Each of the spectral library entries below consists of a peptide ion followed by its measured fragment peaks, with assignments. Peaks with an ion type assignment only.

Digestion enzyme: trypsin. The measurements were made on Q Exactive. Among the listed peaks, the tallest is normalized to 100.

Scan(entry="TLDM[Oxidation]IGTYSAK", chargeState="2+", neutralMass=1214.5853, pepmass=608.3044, productMz=[129.103,130.086,136.076,147.113,159.077,187.145,200.140,201.123,215.141,218.150,263.071,305.183,330.166,468.247,569.291,626.316,739.395,937.463,1001.454], rel=[29,9,28,16,11,100,20,4,14,8,15,10,11,8,3,19,8,10,4], assignment=["y1-18","y1-17","imm Y","y1","int GT","a2","y2-18","y2-17","b2","y2","int DM[Oxidation]","y3","b3","y4","y5","y6","y7","y9-64","y9"])
Match confidence: 99%

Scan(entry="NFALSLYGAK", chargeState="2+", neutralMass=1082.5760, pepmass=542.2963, productMz=[120.081,129.102,130.086,136.076,147.113,157.133,185.128,191.119,201.123,218.150,219.113,221.092,234.124,245.092,249.159,254.150,262.118,272.160,275.171,277.155,315.146,316.129,333.156,438.236,551.318,638.352,751.438,822.469], rel=[100,24,11,33,28,5,3,4,11,8,6,5,61,12,4,4,27,11,33,6,4,6,13,28,11,34,20,27], assignment=["imm F","y1-18","y1-17","imm Y","y1","int AL-28","int AL","int FA-28","y2-17","y2","int FA","int YG","a2","b2-17","int LY-28","int ALS-18","b2","int ALS","y3","int LY","b3-18","b3-17","b3","y4","y5","y6","y7","y8"])
Match confidence: 99%

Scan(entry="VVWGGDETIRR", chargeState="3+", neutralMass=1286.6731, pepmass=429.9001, productMz=[102.056,112.087,158.092,159.092,171.150,175.120,199.144,545.351,656.385,674.396,886.438,903.456,1072.518,1089.549], rel=[11,16,7,100,64,59,16,10,7,36,16,62,12,72], assignment=["imm E","imm R-17","y1-17","imm W","a2","y1","b2","y4","y5-18","y5","y8-17","y8","y9-17","y9"])
Match confidence: 99%

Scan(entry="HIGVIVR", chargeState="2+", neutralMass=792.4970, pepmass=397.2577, productMz=[110.072,112.087,175.120,185.165,213.161,223.156,251.151,257.162,270.182,274.189,370.248,407.243,543.362,656.447], rel=[100,3,24,4,4,49,10,8,16,2,4,3,45,23], assignment=["imm H","imm R-17","y1","int VI-28","int VI","a2","b2","y2-17","int IGV","y2","y3-17","b4","y5","y6"])
Match confidence: 98%

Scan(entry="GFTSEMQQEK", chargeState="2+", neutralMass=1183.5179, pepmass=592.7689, productMz=[101.070,120.081,129.103,130.087,147.113,161.093,171.077,177.103,189.087,205.098,217.082,257.125,258.147,260.107,276.156,386.207,387.188,404.216,515.249,663.317,792.355,879.385,980.428], rel=[7,100,70,14,28,9,14,92,8,20,7,9,10,11,7,9,16,8,13,21,13,17,10], assignment=["imm Q","imm F","y1-18","y1-17","y1","int TS-28","int TS-18","a2","int TS","b2","int SE","int QQ","y2-18","int MQ","y2","y3-18","y3-17","y3","y4-17","y5","y6","y7","y8"])
Match confidence: 99%